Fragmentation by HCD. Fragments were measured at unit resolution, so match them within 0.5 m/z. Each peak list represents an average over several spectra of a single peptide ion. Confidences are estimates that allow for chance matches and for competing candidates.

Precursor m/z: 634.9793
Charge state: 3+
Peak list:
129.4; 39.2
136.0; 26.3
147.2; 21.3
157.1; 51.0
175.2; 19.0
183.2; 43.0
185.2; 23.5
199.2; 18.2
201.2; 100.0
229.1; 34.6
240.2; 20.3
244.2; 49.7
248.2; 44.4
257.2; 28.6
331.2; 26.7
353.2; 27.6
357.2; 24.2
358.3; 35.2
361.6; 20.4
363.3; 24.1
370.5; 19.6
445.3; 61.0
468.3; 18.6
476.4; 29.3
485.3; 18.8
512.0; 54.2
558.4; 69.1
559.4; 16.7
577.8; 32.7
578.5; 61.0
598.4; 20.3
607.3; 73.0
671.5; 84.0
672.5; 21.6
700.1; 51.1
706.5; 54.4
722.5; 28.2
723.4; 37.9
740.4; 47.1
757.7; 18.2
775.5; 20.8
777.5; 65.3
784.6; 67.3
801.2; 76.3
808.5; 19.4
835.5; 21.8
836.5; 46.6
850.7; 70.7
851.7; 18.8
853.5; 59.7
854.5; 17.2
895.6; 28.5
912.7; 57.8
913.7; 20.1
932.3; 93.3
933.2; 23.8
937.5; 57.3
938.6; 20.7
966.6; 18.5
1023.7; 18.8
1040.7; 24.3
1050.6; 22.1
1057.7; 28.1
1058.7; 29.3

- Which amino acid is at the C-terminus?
  K, lysine.

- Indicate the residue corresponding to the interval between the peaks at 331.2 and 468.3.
  The two peaks differ by 137.1; this matches histidine (H), residue mass 137.1.

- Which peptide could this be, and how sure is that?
  QAMHNTGILC[Carbamidomethyl]AVMLDTK 99%

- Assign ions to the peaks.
  607.3 [y5] | 777.5 [y7] | 853.5 [b8] | 937.5 [y8] | 706.5 [y6] | 740.4 [b7] | 248.2 [y2] | 476.4 [y4] | 331.2 [b3] | 363.3 [y3] | 1050.6 [y9] | 147.2 [y1] | 938.6 [y8 isotope] | 468.3 [b4] | 966.6 [b9] | 854.5 [b8 isotope]

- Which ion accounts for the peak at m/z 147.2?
  For m/z 147.2, the assignment is y1: the last residue (K), charge 1+.